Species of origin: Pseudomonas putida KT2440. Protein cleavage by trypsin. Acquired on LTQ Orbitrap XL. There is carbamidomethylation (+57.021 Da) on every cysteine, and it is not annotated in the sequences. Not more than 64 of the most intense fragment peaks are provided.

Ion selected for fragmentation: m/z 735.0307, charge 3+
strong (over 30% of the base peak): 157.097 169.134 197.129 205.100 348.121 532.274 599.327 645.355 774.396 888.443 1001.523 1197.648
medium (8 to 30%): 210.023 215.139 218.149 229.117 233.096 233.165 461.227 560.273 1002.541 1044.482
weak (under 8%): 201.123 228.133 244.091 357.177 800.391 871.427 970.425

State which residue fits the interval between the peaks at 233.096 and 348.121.
Here the gap is 115.025, a match for aspartate (D) with its residue mass of 115.027.

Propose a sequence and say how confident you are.
TMDLVEESTPVLNELANEAK
How sure: 99%
Lower-ranked matches: n/a

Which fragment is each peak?
| m/z | ion |
|---|---|
| 218.149 | y2 |
| 532.274 | y5 |
| 645.355 | y6 |
| 774.396 | y7 |
| 888.443 | y8 |
| 1001.523 | y9 |
| 1197.648 | y11 |
| 599.327 | y11^2+ |
| 233.096 | b2 |
| 348.121 | b3 |
| 560.273 | b5 |
| 201.123 | y2-NH3 |
| 205.100 | a2 |
| 169.134 | int. PV-CO |
| 197.129 | int. PV |
| 228.133 | int. LN |
| 229.117 | int. DL |
| 244.091 | int. NE |
| 357.177 | int. LNE |

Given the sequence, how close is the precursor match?
theoretical_mz=735.0315; error=-1.0 ppm.

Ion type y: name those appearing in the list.
y2, y5, y6, y7, y8, y9 and y11.